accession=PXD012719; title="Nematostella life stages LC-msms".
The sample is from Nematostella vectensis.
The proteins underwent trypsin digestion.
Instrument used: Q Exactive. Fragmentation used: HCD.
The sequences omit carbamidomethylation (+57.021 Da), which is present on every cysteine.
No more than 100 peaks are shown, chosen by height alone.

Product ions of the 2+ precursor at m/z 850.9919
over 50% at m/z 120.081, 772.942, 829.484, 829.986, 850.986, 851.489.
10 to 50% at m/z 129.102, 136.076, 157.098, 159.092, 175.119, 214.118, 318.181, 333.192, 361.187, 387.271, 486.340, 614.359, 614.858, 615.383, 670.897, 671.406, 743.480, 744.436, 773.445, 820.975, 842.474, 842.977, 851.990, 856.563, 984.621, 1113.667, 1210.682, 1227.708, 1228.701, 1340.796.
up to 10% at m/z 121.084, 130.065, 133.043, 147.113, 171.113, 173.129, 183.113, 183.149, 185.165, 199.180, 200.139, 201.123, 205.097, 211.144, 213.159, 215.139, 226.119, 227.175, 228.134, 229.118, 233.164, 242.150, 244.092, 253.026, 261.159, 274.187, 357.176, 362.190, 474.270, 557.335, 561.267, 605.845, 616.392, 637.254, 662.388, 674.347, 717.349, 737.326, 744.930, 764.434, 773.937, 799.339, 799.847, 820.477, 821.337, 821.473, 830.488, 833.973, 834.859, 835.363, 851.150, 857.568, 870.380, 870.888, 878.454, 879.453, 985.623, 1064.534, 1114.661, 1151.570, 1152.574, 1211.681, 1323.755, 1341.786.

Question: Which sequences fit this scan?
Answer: [Carbamyl]-IGFLNEQLKEVLVR
Posterior probability: 90%

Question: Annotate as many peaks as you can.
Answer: y1 = 175.12, y2 = 274.19, y3 = 387.27, y4 = 486.34, y5 = 615.38, y6 = 743.48, y7 = 856.56, y8 = 984.62, y9 = 1113.67, y9 2+ = 557.34, y10 = 1227.71, y10 2+ = 614.36, y11 = 1340.80, y11 2+ = 670.90, y12 2+ = 744.44, y13 2+ = 772.94, b1 = 157.10, b2 = 214.12, b3 = 361.19, b4 = 474.27, b6 = 717.35, y10-NH3 = 1210.68, y10-NH3 2+ = 605.85, y11-NH3 = 1323.76, y11-NH3 2+ = 662.39, y13-NH3 2+ = 764.43, a1 = 129.10, a3 = 333.19, prec-NH3 2+ = 842.47, prec 2+ = 850.99, VL-CO internal = 185.17, LN-CO internal = 200.14, EV-CO internal = 201.12, GF internal = 205.10, VL internal = 213.16, LN internal = 228.13, EV internal = 229.12, FL-CO internal = 233.16, QL internal = 242.15, NE internal = 244.09, FL internal = 261.16, GFL internal = 318.18, LNE internal = 357.18, Imm-F = 120.08, Imm-F iso1 = 121.08, b3 iso1 = 362.19, y10 2+ iso1 = 614.86, y13 2+ iso1 = 773.45, prec-NH3 2+ iso1 = 842.98, prec 2+ iso1 = 851.49, prec 2+ iso2 = 851.99, y7 iso1 = 857.57, y8 iso1 = 985.62, y9 iso1 = 1114.66, y10-NH3 iso1 = 1211.68, y10 iso1 = 1228.70

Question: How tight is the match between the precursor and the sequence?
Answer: The calculated m/z comes out at 850.9883, for an error of +4.2 ppm.

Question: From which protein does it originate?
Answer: Tropomyosin (NEMVEDRAFT_v1g109978, A7S9G3), residues 183 to 196.

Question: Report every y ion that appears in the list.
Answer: y1, y2, y3, y4, y5, y6, y7, y8, y9, y10, y11, y12 and y13.

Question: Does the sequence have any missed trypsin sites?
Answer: The enzyme failed to cut after K9, giving a count of 1.